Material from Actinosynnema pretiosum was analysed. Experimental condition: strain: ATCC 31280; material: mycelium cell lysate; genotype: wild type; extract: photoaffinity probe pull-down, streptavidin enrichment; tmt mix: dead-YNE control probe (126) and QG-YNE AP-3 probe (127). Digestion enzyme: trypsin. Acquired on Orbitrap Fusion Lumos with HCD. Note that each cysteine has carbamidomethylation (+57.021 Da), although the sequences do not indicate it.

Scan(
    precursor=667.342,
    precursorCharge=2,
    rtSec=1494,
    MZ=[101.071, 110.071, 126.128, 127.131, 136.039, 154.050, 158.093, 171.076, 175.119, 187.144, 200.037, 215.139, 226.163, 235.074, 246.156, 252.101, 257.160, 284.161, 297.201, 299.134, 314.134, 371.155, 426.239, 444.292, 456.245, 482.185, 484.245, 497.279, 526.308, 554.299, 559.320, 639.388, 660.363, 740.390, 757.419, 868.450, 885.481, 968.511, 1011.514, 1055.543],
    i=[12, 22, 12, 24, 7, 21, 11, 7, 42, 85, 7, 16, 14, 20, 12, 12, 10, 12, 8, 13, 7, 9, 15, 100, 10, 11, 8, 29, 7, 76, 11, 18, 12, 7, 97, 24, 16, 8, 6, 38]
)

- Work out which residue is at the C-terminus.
  That is arginine (R).

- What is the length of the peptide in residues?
  Number of residues: 12.

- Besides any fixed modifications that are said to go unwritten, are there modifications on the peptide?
  Yes - oxidation on M4.

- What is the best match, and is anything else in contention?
  TISM[Oxidation]QPTDGLVR [99%]

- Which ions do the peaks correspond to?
  imm(Q) (101.071) | y(1)-NH3 (158.093) | y(1) (175.119) | a(2) (187.144) | b(2) (215.139) | int SM[Oxidation] (235.074) | y(2)-NH3 (257.160) | b(3)-H2O (284.161) | int PTD (314.134) | int PTDG (371.155) | y(4) (444.292) | y(5) (559.320) | y(6) (660.363) | y(7)-NH3 (740.390) | y(7) (757.419) | y(8)-NH3 (868.450) | y(8) (885.481) | y(9)-CH4SO (968.511) | y(10)-CH4SO (1055.543)

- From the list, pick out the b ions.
  b2.

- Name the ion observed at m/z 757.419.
  That peak, m/z 757.419, is y(7): the last 7 residues (PTDGLVR), charge 1+.

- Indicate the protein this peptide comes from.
  ATP synthase subunit beta (atpD, A0AA45L3C6), residues 68 to 79.

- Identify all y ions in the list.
  y1, y4, y5, y6, y7 and y8.